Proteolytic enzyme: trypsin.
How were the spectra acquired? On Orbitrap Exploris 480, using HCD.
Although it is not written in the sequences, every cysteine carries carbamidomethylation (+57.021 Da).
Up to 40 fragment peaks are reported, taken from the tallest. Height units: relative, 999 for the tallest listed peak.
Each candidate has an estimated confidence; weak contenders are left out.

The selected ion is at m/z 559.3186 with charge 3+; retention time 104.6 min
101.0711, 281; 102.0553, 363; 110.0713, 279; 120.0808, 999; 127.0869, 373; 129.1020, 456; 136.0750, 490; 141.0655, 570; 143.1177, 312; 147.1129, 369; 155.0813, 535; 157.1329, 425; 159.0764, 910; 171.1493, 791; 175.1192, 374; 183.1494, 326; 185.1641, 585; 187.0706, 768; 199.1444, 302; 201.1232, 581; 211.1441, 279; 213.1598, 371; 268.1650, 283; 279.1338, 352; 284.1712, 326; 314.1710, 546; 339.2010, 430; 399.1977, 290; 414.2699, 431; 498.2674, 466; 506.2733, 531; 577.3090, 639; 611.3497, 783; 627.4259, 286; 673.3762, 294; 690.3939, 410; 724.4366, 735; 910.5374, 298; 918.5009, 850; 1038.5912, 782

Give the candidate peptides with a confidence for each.
* GEGPLAIGASVLLVDHK 99%

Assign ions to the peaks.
{"Imm-E": 102.0553, "Imm-H": 110.0713, "y(1)-H2O": 129.1020, "y(1)": 147.1129, "a(2)": 159.0764, "b(2)": 187.0706, "int GPL": 268.1650, "y(2)": 284.1712, "int GPLA": 339.2010, "y(3)": 399.1977, "y(4)": 498.2674, "y(5)": 611.3497, "y(6)": 724.4366, "y(8)": 910.5374, "y(10)": 1038.5912}

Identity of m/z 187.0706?
m/z 187.0706 is assigned as b(2), that is, the first 2 residues (GE), charge 1+.

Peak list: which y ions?
y1, y2, y3, y4, y5, y6, y8 and y10.

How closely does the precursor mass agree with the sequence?
Calc. m/z 559.3174, error +2.1 ppm.